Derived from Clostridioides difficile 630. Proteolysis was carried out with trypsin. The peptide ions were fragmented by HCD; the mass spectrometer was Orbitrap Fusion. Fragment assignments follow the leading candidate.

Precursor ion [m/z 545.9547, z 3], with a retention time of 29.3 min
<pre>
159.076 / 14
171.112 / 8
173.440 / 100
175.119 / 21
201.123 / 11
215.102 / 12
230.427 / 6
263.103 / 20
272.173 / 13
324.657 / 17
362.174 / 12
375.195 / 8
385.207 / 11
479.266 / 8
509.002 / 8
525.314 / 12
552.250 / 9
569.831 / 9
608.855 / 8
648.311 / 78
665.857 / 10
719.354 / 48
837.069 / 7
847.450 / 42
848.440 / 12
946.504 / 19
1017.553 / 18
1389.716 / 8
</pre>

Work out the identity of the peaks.
648.311 (y6), 719.354 (y7), 847.450 (y8), 175.119 (y1), 263.103 (internal FD), 946.504 (y9), 1017.553 (y10), 324.657 (y6^2), 159.076 (b2), 215.102 (internal DV), 385.207 (internal DVVA), 665.857 (y13^2), 171.112 (internal VA)

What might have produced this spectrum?
GTFDVVAVKAPGFGDR (confidence 99%)

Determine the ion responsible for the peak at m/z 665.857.
The annotation at m/z 665.857 is y13^2, which stands for the last 13 residues (DVVAVKAPGFGDR), charge 2+.